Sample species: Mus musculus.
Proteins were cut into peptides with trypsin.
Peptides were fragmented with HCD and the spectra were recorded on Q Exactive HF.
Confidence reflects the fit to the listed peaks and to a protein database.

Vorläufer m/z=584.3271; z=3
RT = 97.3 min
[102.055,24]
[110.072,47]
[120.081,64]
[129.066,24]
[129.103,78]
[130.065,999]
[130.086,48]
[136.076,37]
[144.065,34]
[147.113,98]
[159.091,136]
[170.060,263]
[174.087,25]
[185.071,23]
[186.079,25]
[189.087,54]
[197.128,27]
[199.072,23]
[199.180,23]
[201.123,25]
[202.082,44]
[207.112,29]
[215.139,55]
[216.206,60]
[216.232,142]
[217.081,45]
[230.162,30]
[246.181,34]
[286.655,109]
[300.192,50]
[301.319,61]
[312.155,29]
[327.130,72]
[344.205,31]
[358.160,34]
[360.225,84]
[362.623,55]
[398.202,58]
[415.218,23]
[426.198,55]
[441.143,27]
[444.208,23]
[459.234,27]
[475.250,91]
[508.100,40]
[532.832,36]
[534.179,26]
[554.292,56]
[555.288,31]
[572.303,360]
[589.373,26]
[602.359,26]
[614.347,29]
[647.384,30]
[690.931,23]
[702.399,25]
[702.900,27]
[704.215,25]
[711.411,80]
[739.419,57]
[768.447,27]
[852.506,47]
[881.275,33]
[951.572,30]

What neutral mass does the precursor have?
It is 1749.959 Da, since (m/z − 1.00728) × 3 gives that value.

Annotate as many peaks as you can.
147.113 (y(1)); 602.359 (y(5)); 739.419 (y(6)); 852.506 (y(7)); 951.572 (y(8)); 532.832 (y(9) 2+); 589.373 (y(10) 2+); 711.411 (y(12) 2+); 217.081 (b(2)); 129.103 (y(1)-H2O); 130.086 (y(1)-NH3); 702.399 (y(12)-H2O 2+); 702.900 (y(12)-NH3 2+); 199.072 (b(2)-H2O); 312.155 (b(3)-H2O); 189.087 (a(2)); 102.055 (immonium E); 110.072 (immonium H)

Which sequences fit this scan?
DTIEDILVLHLERGK [firm]

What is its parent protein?
Type II inositol 1,4,5-trisphosphate 5-phosphatase (Inpp5b, Q8K337), residues 755 to 769.

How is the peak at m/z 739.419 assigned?
That peak, m/z 739.419, is y(6): the last 6 residues (HLERGK), charge 1+.

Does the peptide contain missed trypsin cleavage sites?
1 skipped, after R13.